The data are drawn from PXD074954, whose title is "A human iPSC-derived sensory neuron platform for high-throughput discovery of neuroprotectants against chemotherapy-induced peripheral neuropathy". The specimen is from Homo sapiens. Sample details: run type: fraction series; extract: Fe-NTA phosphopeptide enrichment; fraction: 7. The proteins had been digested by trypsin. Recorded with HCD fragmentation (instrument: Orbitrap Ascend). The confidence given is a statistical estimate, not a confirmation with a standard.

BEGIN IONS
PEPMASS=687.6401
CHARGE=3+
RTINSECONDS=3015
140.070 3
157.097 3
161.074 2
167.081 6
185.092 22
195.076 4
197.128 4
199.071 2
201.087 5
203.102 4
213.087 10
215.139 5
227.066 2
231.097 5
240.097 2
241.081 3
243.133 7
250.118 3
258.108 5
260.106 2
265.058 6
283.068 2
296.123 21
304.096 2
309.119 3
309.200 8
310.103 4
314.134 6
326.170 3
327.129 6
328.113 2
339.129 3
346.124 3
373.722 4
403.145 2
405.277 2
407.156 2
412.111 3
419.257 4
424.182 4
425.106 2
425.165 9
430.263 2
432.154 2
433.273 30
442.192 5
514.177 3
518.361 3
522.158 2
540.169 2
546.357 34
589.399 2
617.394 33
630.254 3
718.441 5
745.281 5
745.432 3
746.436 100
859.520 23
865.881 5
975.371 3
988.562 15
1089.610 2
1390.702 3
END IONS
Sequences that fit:
- (tmtpro)-QLAELETEDGMQES(ph)P: 99%
PTMs: a TMTpro tag on the N-terminus and phosphorylation on S14; Chemical formula: C76[13C]7H135N18[15N]2O36PS; Calculated monoisotopic mass: 2059.8982 Da; Mass error: +0.1 ppm; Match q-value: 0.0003; Neutral mass: 2059.898 Da; Order taken from the database: E8-G10, S14-P15
Labelled peaks: 746.436 b4, 546.357 b2, 617.394 b3, 433.273 b1, 859.520 b5, 185.092 y2-H3PO4, 988.562 b6, 213.087 internal ET-H2O, 243.133 internal EL, 314.134 y3-H3PO4, 265.058 y2-H2O, 718.441 a4, 442.192 y4-H3PO4, 201.087 internal AE, 231.097 internal ET, 258.108 internal QE, 745.281 y7-H3PO4, 215.139 internal EL-CO, 203.102 internal ET-CO, 975.371 y9-H3PO4, 346.124 internal TED, 518.361 a2, 412.111 y3, 1390.702 b10, 630.254 y6-H3PO4, 405.277 a1, 260.106 internal MQ, 304.096 internal DGM, 403.145 internal TEDG, 328.113 internal TED-H2O, 240.097 internal QE-H2O, 589.399 a3, 432.154 internal DGMQ, 522.158 y4-H2O, 1089.610 b7, 540.169 y4, 283.068 y2, 425.106 internal QES(ph)